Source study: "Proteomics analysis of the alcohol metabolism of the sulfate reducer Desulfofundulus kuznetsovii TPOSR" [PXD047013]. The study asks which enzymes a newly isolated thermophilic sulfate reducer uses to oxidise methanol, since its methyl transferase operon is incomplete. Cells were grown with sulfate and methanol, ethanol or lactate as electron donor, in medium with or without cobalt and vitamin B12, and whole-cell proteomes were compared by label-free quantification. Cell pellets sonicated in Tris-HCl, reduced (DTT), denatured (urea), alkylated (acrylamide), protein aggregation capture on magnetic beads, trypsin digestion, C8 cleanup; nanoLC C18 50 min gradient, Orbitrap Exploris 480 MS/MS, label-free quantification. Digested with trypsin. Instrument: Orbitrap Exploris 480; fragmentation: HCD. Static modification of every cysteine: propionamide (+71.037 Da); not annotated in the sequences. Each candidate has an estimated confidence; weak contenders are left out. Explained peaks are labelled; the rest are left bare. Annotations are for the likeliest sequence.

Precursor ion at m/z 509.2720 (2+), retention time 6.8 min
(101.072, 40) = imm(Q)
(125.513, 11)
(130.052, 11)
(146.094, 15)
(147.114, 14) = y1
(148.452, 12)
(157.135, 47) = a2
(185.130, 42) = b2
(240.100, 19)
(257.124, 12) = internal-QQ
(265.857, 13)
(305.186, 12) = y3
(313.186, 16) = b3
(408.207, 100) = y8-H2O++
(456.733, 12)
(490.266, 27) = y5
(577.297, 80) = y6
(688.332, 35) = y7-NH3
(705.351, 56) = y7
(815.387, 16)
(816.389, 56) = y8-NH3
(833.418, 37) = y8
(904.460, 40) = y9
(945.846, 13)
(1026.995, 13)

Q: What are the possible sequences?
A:
1) LAQQSANSAK | 0.99

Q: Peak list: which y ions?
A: y1, y3, y5, y6, y7, y8 and y9.

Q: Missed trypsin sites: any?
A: None.

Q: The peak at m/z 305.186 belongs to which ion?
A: The m/z 305.186 peak is y3, meaning the last 3 residues (SAK), charge 1+.